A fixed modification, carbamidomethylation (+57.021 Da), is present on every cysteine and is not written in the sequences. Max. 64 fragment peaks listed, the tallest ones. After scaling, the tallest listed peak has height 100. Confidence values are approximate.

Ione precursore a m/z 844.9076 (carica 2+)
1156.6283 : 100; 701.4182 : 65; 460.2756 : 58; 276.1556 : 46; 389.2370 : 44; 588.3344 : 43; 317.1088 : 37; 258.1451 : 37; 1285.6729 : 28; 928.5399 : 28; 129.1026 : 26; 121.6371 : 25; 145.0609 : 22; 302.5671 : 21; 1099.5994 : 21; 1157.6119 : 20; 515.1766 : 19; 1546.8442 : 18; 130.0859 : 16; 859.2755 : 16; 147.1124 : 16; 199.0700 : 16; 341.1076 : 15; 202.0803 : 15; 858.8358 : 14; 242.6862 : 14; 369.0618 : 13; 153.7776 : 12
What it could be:
1) SGGDSEGGNNILQAIEK (99%)
Theoretical neutral mass: 1687.8013 Da
Precursor mass error: -0.4 ppm
Matched intensity: 77%
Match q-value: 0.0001
Taxon: Aspergillus brasiliensis
Precursor neutral mass: 1687.801 Da
Ion assignments: 1156.6283 y(11), 701.4182 y(6), 460.2756 y(4), 276.1556 y(2), 389.2370 y(3), 588.3344 y(5), 317.1088 b(4), 258.1451 y(2)-H2O, 1285.6729 y(12), 928.5399 y(8), 129.1026 y(1)-H2O, 145.0609 b(2), 1099.5994 y(10), 515.1766 b(6)-H2O, 130.0859 y(1)-NH3, 147.1124 y(1), 202.0803 b(3)

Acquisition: Organism of origin: Aspergillus brasiliensis CBS 101740. Shotgun proteomics compared Aspergillus brasiliensis conidia exposed to a high-fluence pulsed-light treatment (xenon lamp) with untreated conidia, to assess molecular alterations such as oxidative damage. Four biological replicates per condition, label-free. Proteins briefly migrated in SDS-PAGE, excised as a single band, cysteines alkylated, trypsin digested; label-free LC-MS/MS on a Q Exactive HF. Recorded for this sample: strain: CBS 101740; material: conidia; treatment: untreated control; dose: 0 J/cm2. Enzyme used for proteolysis: trypsin. Measured on Q Exactive HF.